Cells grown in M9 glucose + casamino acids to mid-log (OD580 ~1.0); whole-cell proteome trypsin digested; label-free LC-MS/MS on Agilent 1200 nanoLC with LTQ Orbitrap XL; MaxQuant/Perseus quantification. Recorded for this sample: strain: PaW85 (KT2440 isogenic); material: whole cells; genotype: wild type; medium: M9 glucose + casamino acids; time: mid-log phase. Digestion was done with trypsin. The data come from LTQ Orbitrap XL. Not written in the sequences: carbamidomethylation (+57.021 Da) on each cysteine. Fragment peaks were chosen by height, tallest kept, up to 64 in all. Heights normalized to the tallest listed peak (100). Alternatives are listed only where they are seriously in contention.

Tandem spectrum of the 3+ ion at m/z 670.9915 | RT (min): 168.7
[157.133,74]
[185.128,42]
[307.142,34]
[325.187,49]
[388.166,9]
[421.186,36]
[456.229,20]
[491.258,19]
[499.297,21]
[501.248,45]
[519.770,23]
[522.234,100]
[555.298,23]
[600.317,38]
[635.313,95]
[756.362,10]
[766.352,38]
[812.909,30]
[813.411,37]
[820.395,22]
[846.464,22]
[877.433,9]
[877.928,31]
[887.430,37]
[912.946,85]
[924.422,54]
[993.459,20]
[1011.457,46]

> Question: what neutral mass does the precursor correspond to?
Result 2009.953 Da; calc: (m/z − 1.00728) × 3.

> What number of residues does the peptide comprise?
A total of 19 residues.

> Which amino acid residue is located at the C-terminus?
It is lysine (K).

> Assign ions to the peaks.
522.23 y4, 635.31 y5, 924.42 y8, 1011.46 y9, 501.25 b5, 766.35 y6, 600.32 b6, 887.43 b9, 421.19 y3, 307.14 y2, 993.46 y9-18, 388.17 b4

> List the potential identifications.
{"MGAQIVATDLSGTMLTNCK": "high"}